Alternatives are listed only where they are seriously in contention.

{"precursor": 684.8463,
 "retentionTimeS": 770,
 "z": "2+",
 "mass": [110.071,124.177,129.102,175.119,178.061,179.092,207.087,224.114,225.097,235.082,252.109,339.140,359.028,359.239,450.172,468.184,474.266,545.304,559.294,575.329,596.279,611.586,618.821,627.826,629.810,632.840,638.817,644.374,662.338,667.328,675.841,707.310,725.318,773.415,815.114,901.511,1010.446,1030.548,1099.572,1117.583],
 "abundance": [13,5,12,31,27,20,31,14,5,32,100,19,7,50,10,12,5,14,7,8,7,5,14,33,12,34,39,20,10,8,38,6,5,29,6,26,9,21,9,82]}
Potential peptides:
- [Carbamidomethyl]-GHSEKEVADAIR (tentative)
- GH[Carbamidomethyl]SEKEVADAIR (doubtful)
Positional isomers that this scan does not fully resolve.
Protein: 45 kDa calcium-binding protein (SDF4, Q9BRK5) | Protein positions: 171-182 | Observed mass: 1367.678 Da
Labelled peaks (first sequence):
252.11	b2
1117.58	y10
359.24	y3
675.84	prec-H2O++
627.83	y11++
175.12	y1
207.09	internal HS-H2O
773.42	y7
901.51	y8
1030.55	y9
644.37	y6
339.14	b3
545.30	y5
618.82	y11-H2O++
224.11	a2
110.07	Imm-H
468.18	b4
450.17	b4-H2O
1010.45	b9
1099.57	y10-H2O
596.28	b5
559.29	y10++
707.31	b6-H2O
474.27	y4
225.10	internal HS
725.32	b6

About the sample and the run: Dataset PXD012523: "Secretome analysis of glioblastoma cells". Sample species: Homo sapiens. Sample conditions: strain: LN308 glioblastoma cell line; material: conditioned medium (secretome); medium: serum-free DMEM; extract: ethanol-precipitated proteins, tryptic digest. The peptides come from proteins digested with trypsin. Instrument: Q Exactive (fragmentation by HCD).